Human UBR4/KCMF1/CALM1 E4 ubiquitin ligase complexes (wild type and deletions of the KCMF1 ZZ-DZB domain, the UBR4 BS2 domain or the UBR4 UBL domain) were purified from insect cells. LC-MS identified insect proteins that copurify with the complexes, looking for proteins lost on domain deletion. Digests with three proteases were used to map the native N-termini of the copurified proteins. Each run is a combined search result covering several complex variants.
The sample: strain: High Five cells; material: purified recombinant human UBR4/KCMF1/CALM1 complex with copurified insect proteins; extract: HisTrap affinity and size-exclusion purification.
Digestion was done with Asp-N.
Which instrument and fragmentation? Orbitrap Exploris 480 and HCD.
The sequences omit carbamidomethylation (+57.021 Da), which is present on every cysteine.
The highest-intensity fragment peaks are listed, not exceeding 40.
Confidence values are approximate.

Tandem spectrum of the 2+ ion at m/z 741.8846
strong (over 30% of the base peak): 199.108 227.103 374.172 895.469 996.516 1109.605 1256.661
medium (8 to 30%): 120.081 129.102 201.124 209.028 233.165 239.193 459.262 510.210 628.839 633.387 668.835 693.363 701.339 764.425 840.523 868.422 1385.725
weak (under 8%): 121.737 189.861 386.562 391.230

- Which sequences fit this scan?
  PEFLTMMARKMK
Probability correct: 0.99
Runners-up: none in contention

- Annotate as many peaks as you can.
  [(633.39, "y5"), (764.43, "y6"), (895.47, "y7"), (996.52, "y8"), (1109.61, "y9"), (1256.66, "y10"), (628.84, "y10^2+"), (1385.73, "y11"), (693.36, "y11^2+"), (227.10, "b2"), (374.17, "b3"), (668.84, "b11^2+"), (129.10, "y1-18"), (701.34, "b6-18"), (199.11, "a2"), (120.08, "imm(F)")]

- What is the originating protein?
  Calmodulin isoform X1 (LOC113505800, A0A7E5WVW2), residues 71 to 82.

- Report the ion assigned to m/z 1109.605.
  mz=1109.605; ion=y9; description=the last 9 residues (LTMMARKMK), charge 1+

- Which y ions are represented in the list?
  y5, y6, y7, y8, y9, y10 and y11.